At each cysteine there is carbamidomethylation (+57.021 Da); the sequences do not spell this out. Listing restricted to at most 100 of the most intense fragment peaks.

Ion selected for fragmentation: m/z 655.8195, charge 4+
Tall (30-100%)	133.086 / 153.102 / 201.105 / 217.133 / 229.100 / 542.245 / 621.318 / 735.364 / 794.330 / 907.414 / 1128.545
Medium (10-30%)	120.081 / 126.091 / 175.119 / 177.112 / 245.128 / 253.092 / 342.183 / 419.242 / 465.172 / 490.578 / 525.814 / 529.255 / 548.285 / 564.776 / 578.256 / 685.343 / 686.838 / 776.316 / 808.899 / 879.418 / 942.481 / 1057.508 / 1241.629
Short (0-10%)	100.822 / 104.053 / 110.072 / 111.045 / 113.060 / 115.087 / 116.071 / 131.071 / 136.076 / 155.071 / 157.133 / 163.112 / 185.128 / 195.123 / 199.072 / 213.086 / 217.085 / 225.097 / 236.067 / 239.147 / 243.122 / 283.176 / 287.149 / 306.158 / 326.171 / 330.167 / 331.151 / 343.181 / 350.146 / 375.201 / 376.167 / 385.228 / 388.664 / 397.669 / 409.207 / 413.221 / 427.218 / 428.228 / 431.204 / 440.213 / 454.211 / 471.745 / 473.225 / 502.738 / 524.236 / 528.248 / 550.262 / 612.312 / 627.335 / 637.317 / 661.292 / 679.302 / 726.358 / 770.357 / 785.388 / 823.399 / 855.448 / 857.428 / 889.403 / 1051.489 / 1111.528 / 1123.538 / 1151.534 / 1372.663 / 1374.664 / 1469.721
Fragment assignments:
104.05: immonium M
110.07: immonium H
120.08: immonium F
126.09: immonium K(ac)-17
157.13: int(LA-28)
175.12: y1
185.13: int(LA)
201.11: int(PM-28)
213.09: int(PD)
217.13: int(PF-28)
225.10: a2
229.10: int(PM)
245.13: int(PF)
253.09: b2
306.16: y2
326.17: int(PDL)
330.17: int(DLT)
331.15: b6-18^2+
342.18: int(PFP)
350.15: b3
376.17: int(FPM)
388.66: b7-18^2+
397.67: b7^2+
413.22: int(PMLA)
419.24: y3
427.22: int(PDLT)
428.23: y6^2+
454.21: b8^2+
465.17: b4
471.75: y7^2+
490.58: y12^3+
502.74: b9^2+
528.25: int(PMLAD)
529.26: y8^2+
542.25: int(PDLTD)
548.29: y4
550.26: a5
564.78: y9^2+
578.26: b5
612.31: y10-18^2+
621.32: y10^2+
661.29: b6-18
679.30: b6
685.34: y5
686.84: y11^2+
726.36: y12-18^2+
735.36: y12^2+
776.32: b7-18
794.33: b7
808.90: y13^2+
855.45: y6
857.43: y14^2+
879.42: a8
889.40: b8-18
907.41: b8
942.48: y7
1057.51: y8
1111.53: y9-17
1123.54: a10
1128.55: y9
1151.53: b10
1241.63: y10
1372.66: y11
1469.72: y12
Likeliest peptide: DHPDLTDLPFPMLADSK[Acetyl]HELMR
Est. probability: 99%
Elemental formula: C115H178N30O36S2
Calculated monoisotopic mass: 2619.2461 Da
Precursor mass error: +1.0 ppm
Bond coverage: 20 of 21
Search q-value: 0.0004
Protein match: Alkyl hydroperoxide reductase C (ahpC, Q9FBP5)
Protein's organism: Streptomyces coelicolor
Neutral mass: 2619.249 Da
Residues the ladder does not order: D1-H2

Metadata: organism=Streptomyces coelicolor. Conditions of this sample: strain: M145; material: mycelium cells; medium: TSB with 50 mM glucose; time: log phase, 2 days. The peptides come from proteins digested with trypsin. Fragment spectra were generated by HCD and measured on Q Exactive HF-X.